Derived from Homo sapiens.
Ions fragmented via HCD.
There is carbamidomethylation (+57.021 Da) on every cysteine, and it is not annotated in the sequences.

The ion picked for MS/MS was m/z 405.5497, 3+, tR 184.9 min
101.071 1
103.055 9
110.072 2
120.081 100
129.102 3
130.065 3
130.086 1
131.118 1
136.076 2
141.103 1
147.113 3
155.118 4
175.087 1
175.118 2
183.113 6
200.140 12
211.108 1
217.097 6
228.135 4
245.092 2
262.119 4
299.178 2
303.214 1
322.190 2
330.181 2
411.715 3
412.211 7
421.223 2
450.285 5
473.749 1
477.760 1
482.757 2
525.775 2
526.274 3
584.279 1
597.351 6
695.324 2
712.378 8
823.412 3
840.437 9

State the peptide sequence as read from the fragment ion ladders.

The neutral mass is 1213.627 Da for the 3+ precursor at m/z 405.5497.

y series, reading in from the C-terminus, initial value water plus a proton (19.018):
y1 147.113: +128.095 = K
y2 303.214: +156.101 = R
y3 450.285: +147.071 = F
y4 597.351: +147.066 = F
y5 712.378: +115.027 = D
y6 840.437: +128.059 = Q
From: last y ion; to: whole peptide (MH+); difference: 374.20 = an unassigned stretch

So far the sequence reads <374.20>QDFFRK, with masses in place of the unread parts.

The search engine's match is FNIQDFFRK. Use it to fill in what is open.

374.20 = FNI (calculated 374.195)
Whole peptide: calculated 1213.624 Da, measured 1213.627.

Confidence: 99%
What each peak is: 101.071 imm. Q, 120.081 imm. F, 129.102 y1-H2O, 130.086 y1-NH3, 147.113 y1, 200.140 int. NI-CO, 228.135 int. NI, 245.092 b2-NH3, 262.119 b2, 299.178 y4++, 303.214 y2, 411.715 y6-H2O++, 412.211 y6-NH3++, 450.285 y3, 525.775 y8-NH3++, 597.351 y4, 712.378 y5, 823.412 y6-NH3, 840.437 y6